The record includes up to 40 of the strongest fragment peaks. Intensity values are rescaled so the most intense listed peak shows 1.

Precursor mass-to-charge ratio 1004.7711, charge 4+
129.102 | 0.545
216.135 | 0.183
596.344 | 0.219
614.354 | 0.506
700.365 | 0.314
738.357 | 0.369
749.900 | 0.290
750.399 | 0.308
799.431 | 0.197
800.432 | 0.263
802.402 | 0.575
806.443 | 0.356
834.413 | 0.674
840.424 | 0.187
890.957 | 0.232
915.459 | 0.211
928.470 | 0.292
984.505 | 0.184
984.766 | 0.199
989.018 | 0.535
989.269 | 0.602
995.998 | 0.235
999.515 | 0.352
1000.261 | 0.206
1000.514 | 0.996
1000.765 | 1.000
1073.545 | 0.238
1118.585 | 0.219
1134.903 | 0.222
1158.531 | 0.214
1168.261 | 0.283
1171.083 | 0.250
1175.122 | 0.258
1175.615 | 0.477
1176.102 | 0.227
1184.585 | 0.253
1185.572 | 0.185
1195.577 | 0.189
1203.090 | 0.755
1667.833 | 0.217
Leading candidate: EGISKVWDNEKIVIPFDHQIPADSINAAENHILM(ox)R [fairly confident]
Error: +7.2 ppm | Matched intensity: 74% | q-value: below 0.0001 | Organism: Methanococcus maripaludis | Stretches of unproven order: E1-V6, N9-E10, K11-I12, P15-Q19, P21-I25, N26-A27, N30-R35
Identified fragments:
1000.765 → precursor-NH3 4+ M+1
1000.514 → precursor-NH3 4+
1203.090 → y21 2+
834.413 → y15 2+
802.402 → y21 3+
614.354 → b6
1175.615 → b20 2+ M+1
738.357 → internal-PFDHQI
806.443 → b14 2+
999.515 → y8
700.365 → b12 2+
750.399 → b13 2+ M+1
928.470 → y7
749.900 → b13 2+
800.432 → b7
1175.122 → b20 2+
1184.585 → y10
1171.083 → y21-CH4SO 2+
890.957 → y16 2+
1134.903 → y29 3+
596.344 → b6-H2O
1118.585 → b19 2+
1667.833 → y15
1158.531 → b10
915.459 → b8
1000.261 → precursor-H2O 4+
799.431 → y6
216.135 → internal-SK

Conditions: Species in the dataset: Nitratidesulfovibrio vulgaris str. Hildenborough and Methanococcus maripaludis S2. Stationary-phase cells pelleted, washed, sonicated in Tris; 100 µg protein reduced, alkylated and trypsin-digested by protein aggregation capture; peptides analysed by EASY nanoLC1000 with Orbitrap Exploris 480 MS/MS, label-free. Recorded for this sample: treatment: monoculture; material: whole cells; medium: CCMA medium, anaerobic, 37 °C; time: stationary phase. Proteolysis was carried out with trypsin. Fragmentation by HCD; spectra measured on Orbitrap Exploris 480.